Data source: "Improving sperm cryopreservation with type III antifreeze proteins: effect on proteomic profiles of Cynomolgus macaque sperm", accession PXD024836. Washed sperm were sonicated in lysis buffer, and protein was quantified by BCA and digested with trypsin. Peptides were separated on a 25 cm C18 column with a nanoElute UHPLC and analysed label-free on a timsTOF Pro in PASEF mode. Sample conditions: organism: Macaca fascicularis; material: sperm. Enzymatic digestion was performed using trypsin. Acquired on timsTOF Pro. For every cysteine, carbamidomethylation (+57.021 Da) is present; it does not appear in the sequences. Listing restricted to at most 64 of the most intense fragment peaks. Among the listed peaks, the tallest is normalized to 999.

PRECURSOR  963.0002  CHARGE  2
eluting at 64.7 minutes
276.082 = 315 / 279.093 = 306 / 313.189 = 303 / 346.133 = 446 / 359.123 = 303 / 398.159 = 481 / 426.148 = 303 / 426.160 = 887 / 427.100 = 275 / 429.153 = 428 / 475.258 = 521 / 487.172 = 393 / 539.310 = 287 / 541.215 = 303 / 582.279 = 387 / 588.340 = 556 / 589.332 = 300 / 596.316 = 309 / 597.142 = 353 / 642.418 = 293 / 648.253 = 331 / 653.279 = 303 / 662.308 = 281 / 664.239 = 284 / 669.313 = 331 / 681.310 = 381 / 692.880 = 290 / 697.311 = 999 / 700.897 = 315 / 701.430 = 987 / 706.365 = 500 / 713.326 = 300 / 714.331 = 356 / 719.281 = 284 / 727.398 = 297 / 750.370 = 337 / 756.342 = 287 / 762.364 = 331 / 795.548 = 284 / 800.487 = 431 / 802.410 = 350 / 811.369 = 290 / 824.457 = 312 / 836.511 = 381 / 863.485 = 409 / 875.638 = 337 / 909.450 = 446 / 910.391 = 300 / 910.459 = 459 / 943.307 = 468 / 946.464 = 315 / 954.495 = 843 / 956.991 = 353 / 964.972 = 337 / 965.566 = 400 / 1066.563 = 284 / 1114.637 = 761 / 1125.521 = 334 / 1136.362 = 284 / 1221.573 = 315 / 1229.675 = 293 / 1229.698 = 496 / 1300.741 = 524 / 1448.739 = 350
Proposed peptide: DYFVTANSNLVIITAGAR 0.99
Error: -10.2 ppm
Share of listed intensity explained: 30%
Bonds covered: 9 of 17
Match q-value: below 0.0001
Ions assigned:
b6 697.311
y7 701.430
b3 426.160
precursor-NH3++ 954.495
y11 1114.637
y6 588.340
y5 475.258
y8 800.487
b10 1125.521
a6 669.313
y14++ 700.897
b2 279.093
b7 811.369